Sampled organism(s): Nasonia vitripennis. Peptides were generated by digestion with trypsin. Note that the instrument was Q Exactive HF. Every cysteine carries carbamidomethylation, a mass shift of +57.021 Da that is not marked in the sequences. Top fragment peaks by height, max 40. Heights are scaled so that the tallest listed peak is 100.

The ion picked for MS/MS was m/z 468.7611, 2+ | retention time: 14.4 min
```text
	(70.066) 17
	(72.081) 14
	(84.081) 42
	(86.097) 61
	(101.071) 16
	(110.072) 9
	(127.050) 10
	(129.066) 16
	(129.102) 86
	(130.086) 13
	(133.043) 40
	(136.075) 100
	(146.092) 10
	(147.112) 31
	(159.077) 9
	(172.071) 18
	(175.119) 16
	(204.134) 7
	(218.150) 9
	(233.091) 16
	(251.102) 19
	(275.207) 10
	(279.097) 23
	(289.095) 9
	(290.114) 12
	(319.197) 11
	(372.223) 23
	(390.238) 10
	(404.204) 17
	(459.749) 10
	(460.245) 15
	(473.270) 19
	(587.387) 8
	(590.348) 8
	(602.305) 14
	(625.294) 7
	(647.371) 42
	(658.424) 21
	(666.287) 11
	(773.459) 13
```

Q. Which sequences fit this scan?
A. YDAAQIKK [0.99]

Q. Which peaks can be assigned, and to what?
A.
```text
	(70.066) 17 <?>
	(72.081) 14 <?>
	(84.081) 42 <imm K-NH3>
	(86.097) 61 <imm L/I>
	(101.071) 16 <imm Q>
	(110.072) 9 <?>
	(127.050) 10 <?>
	(129.066) 16 <?>
	(129.102) 86 <y1-H2O+>
	(130.086) 13 <y1-NH3+>
	(133.043) 40 <?>
	(136.075) 100 <imm Y>
	(146.092) 10 <?>
	(147.112) 31 <y1+>
	(159.077) 9 <?>
	(172.071) 18 <?>
	(175.119) 16 <?>
	(204.134) 7 <?>
	(218.150) 9 <?>
	(233.091) 16 <?>
	(251.102) 19 <a2+>
	(275.207) 10 <y2+>
	(279.097) 23 <b2+>
	(289.095) 9 <?>
	(290.114) 12 <?>
	(319.197) 11 <?>
	(372.223) 23 <?>
	(390.238) 10 <?>
	(404.204) 17 <?>
	(459.749) 10 <?>
	(460.245) 15 <prec-NH3++>
	(473.270) 19 <?>
	(587.387) 8 <y5+>
	(590.348) 8 <?>
	(602.305) 14 <?>
	(625.294) 7 <?>
	(647.371) 42 <?>
	(658.424) 21 <y6+>
	(666.287) 11 <?>
	(773.459) 13 <?>
```
Another precursor seems to contribute: AGCGSLATAK [z=2] - 129.066 b2+, 218.150 y2+, 289.095 b3+, 319.197 y3+, 390.238 y4+, 590.348 y6+, 647.371 y7+